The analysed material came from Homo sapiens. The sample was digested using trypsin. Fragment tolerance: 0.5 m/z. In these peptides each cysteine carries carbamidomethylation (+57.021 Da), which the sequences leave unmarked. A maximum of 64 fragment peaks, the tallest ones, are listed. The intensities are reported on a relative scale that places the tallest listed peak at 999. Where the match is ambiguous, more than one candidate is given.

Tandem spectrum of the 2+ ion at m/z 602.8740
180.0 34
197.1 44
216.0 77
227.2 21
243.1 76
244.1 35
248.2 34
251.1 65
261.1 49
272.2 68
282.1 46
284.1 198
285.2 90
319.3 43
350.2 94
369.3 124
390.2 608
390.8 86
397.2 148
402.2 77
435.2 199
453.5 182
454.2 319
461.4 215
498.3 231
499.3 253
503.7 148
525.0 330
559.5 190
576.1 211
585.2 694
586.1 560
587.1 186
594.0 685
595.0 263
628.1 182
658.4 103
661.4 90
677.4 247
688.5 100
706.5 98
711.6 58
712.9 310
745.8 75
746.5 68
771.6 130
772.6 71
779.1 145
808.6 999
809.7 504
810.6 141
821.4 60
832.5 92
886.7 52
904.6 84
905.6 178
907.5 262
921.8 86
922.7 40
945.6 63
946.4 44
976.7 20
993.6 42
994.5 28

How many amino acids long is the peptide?
Residues: 11.

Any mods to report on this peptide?
Negative.

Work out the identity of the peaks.
284.1 is b(3); 369.3 is a(4); 397.2 is b(4); 402.2 is y(3); 461.4 is y(8)++; 499.3 is y(4); 594.0 is p-H2O++; 688.5 is b(7)-H2O; 706.5 is b(7); 711.6 is y(6); 808.6 is y(7); 809.7 is y(7) isotope; 904.6 is y(8)-NH3; 921.8 is y(8); 922.7 is y(8) isotope

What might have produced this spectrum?
- GPELPLVPVKR (confidence 0.98)